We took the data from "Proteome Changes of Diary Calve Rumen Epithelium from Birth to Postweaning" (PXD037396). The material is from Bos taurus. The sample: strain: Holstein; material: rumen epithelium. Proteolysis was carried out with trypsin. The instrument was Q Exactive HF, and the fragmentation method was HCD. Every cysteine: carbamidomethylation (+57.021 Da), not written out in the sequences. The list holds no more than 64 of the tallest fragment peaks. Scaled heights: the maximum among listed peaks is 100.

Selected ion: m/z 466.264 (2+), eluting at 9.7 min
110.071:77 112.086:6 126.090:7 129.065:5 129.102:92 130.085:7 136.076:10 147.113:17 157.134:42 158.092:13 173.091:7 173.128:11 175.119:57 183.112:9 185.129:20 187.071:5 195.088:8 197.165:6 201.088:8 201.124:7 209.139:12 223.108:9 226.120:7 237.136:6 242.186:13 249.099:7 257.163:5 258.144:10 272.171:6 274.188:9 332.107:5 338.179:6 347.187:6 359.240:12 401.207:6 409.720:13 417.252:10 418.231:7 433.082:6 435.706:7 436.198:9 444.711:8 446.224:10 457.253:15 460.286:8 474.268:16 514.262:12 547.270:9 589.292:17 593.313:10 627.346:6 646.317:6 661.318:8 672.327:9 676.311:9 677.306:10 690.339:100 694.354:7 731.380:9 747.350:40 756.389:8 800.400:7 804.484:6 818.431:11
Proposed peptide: LKTDDIAR
Certainty: 99%
Mods: none | Elemental formula: C39H70N12O14 | Calculated monoisotopic mass: 930.5134 Da | Matched intensity: 32% | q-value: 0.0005 | From protein: Family with sequence similarity 98 member B (FAM98B, A0AAA9T5P2) | Location: 244-251 | Observed mass: 930.513 Da | Order taken from the database: I6-A7
Marked peaks:
175.119: y1
359.240: y3
474.268: y4
589.292: y5
690.339: y6
818.431: y7
409.720: y7^2
242.186: b2
158.092: y1-NH3
672.327: y6-H2O
401.207: y7-NH3^2
457.253: prec-H2O^2
332.107: internal-TDD
112.086: immonium R-NH3